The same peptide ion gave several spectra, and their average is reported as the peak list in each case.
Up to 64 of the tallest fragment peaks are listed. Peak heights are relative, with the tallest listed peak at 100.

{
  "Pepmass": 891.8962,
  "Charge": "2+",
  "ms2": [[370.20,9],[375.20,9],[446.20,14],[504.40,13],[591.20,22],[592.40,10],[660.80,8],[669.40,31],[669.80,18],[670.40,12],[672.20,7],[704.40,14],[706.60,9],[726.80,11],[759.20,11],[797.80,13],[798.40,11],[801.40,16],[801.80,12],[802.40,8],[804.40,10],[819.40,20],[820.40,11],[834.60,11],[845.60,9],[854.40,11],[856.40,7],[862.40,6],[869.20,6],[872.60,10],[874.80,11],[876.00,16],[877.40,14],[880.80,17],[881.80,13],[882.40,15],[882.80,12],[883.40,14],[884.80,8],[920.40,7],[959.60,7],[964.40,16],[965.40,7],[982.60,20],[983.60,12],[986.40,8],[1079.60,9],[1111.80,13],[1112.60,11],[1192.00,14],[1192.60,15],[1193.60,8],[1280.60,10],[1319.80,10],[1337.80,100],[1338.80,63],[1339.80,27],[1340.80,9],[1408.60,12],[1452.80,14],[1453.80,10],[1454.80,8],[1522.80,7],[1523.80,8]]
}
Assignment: GMAADPEEYDLSELSR
ID confidence: 99%
Mods: none; Calculated mass: 1781.7778 Da; Backbone bonds with an ion: 10 of 15; Residues whose order the peaks leave open: G1-A3, P6-E7, L14-R16
Peak annotations: 1337.80 y11 | 1338.80 y11 13C | 669.40 y11++ | 591.20 y5 | 982.60 y8 | 819.40 y7 | 964.40 b9 | 801.40 b8 | 1192.60 b11 | 1452.80 y12 | 704.40 y6 | 446.20 b5 | 504.40 y4 | 1111.80 y9 | 983.60 y8 13C | 1408.60 b13 | 820.40 y7 13C | 1453.80 y12 13C | 1079.60 b10 | 375.20 y3 | 1523.80 y13 | 1193.60 b11 13C | 672.20 b7 | 965.40 b9 13C

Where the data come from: Organism of origin: Danio rerio. The fragments were produced by CID. Expect fragment mass errors of up to 0.5 m/z.